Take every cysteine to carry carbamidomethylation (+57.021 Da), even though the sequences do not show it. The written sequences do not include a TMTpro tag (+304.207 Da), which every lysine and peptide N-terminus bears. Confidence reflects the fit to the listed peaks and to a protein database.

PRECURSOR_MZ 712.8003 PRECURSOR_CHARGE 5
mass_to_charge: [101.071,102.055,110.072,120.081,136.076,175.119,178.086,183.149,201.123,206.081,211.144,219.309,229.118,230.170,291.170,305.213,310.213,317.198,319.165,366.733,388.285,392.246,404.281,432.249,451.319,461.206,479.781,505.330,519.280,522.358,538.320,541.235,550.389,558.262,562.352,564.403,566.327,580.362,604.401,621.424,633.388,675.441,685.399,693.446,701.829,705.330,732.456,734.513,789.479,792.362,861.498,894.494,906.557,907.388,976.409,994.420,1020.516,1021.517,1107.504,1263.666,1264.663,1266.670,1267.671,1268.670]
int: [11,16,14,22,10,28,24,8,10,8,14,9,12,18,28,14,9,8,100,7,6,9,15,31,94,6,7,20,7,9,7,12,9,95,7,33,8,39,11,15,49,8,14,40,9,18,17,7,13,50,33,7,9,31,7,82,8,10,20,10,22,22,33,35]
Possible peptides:
  SLQVEPLVVELDQLGSEGSQLQNVLEK | 0.90
Elemental formula: C144[13C]14H265N35[15N]4O52; Monoisotopic mass: 3558.9642 Da; Mass error: +0.3 ppm; Intensity explained: 28%; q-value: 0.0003; Species: Arabidopsis thaliana
Peak assignments:
ion	m/z
y1	451.32
b3	633.39
y3	693.45
y2	580.36
b5	861.50
b2	505.33
b4	732.46
immonium E	102.06
tag ion	305.21
immonium Q	101.07
b1	392.25
internal PLV	310.21
y5	906.56
y3-H2O	675.44
y2-H2O	562.35
y14-H2O++	894.49
internal PLVVE	538.32

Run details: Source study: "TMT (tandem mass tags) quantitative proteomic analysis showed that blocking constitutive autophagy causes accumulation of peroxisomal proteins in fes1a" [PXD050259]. The sample is from Arabidopsis thaliana. Sample conditions: material: seedlings; medium: MS solid medium. Proteolysis was carried out with trypsin. Spectra were acquired by HCD fragmentation; the instrument was Q Exactive HF.